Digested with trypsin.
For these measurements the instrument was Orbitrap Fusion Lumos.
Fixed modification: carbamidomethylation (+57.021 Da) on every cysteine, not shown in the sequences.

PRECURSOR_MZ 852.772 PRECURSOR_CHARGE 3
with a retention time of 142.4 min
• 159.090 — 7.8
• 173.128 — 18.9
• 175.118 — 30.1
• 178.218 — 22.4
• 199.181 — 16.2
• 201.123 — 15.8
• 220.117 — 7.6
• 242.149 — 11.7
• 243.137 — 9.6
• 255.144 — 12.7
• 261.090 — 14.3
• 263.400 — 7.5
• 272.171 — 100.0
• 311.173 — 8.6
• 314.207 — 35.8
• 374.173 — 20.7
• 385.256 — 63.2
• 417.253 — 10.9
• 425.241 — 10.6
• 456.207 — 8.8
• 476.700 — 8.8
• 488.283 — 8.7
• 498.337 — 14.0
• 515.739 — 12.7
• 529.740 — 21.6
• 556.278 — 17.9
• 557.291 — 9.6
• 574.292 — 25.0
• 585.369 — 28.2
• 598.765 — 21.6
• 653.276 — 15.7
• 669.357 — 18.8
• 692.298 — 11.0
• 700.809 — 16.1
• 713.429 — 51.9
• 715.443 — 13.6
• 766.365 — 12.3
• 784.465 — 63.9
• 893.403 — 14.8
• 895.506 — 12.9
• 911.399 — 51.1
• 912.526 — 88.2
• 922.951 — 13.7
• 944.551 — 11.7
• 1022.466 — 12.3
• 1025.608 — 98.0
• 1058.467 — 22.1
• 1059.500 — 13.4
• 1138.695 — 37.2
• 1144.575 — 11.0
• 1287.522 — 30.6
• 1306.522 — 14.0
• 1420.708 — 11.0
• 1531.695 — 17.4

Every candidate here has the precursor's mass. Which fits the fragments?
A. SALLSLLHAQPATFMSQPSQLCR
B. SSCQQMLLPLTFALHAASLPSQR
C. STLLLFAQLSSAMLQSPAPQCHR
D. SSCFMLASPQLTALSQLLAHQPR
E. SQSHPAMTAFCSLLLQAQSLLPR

Option E, SQSHPAMTAFCSLLLQAQSLLPR.

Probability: 99%
Marked peaks: y1 at 175.118; y2 at 272.171; y3 at 385.256; y4 at 498.337; y5 at 585.369; y6 at 713.429; y7 at 784.465; y8 at 912.526; y9 at 1025.608; y10 at 1138.695; b9 at 911.399; b9++ at 456.207; b10 at 1058.467; b10++ at 529.740; b12++ at 653.276; b14 at 1531.695; b14++ at 766.365; y2-NH3 at 255.144; y8-NH3 at 895.506; b9-H2O at 893.403; b12-H2O at 1287.522; b13-H2O++ at 700.809; int(SL-CO) at 173.128; int(SL) at 201.123; int(LQ) at 242.149; int(SLL) at 314.207